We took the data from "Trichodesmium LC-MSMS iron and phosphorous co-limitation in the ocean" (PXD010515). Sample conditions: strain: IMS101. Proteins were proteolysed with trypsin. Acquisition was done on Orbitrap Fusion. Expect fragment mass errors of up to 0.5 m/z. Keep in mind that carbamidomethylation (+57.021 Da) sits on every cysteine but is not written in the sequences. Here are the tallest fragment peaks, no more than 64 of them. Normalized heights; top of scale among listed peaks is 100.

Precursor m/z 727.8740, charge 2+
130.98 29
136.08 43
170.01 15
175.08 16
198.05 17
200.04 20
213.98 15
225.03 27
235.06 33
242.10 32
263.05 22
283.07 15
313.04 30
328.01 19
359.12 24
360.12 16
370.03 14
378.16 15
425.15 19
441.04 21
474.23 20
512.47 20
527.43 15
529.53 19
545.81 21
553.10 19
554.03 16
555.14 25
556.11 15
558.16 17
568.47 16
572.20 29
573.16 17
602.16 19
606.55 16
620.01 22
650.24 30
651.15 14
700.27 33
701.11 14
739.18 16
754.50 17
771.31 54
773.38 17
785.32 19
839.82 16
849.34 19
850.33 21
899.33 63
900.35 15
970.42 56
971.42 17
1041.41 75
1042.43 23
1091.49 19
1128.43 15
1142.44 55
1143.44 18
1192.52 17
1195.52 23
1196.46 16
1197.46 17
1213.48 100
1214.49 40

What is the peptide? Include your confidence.
* IQATAAQAQYFSR	99%

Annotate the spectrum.
y_1+ = 175.08 | y_4+ = 572.20 | y_5+ = 700.27 | y_6+ = 771.31 | y_7+ = 899.33 | y_8+ = 970.42 | y_9+ = 1041.41 | y_10+ = 1142.44 | y_11+ = 1213.48 | b_2+ = 242.10 | b_3+ = 313.04 | y_4-NH3+ = 555.14 | y_11-H2O+ = 1195.52 | b_2-NH3+ = 225.03 | a_2+ = 213.98 | imm(Y) = 136.08 | y_5+ iso1 = 701.11 | y_7+ iso1 = 900.35 | y_8+ iso1 = 971.42 | y_9+ iso1 = 1042.43 | y_10+ iso1 = 1143.44 | y_11+ iso1 = 1214.49